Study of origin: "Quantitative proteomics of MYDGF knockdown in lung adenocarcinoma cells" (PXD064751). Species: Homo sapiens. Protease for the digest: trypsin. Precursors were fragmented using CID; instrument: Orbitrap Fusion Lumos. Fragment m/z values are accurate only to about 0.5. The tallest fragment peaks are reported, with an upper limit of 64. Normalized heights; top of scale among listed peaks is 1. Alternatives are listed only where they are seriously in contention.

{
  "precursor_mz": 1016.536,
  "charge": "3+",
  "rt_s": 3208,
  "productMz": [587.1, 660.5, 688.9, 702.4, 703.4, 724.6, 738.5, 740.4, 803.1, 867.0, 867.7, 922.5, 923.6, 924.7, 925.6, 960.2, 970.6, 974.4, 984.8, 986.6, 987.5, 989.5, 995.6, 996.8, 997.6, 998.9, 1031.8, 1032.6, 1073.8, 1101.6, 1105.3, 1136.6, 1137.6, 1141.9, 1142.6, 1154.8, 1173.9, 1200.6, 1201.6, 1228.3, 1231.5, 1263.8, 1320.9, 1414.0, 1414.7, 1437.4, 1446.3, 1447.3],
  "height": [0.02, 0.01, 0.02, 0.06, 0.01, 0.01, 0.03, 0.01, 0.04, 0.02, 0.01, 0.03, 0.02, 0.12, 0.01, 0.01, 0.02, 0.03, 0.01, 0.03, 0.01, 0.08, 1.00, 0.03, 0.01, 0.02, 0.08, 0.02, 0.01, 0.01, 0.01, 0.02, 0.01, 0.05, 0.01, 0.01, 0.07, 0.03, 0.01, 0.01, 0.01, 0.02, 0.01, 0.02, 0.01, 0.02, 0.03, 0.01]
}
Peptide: [+229.1629]-DIQ[+0.9840]DLK[+229.1629]FGVEQDVDM[+15.9949]VFASFIR, probability 95%
Modified residues: a TMT 6/10/11-plex tag on the N-terminus, deamidation on Q3, a TMT 6/10/11-plex tag on K6 and oxidation on M15 | Formula: C132[13C]8H217N29[15N]2O42S | Monoisotopic mass: 3046.5727 Da | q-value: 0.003 | Observed mass: 3046.586 Da
Interpreted peaks:
ion	m/z
b12²⁺	924.7
b14²⁺	1031.8
y18²⁺	1173.9
b4	702.4
b10²⁺	803.1
b9²⁺	738.5
b13²⁺	974.4
y10	1200.6
y8	986.6
b21²⁺	1437.4
b8²⁺	688.9
b4 13C	703.4
y10 13C	1201.6
y8 13C	987.5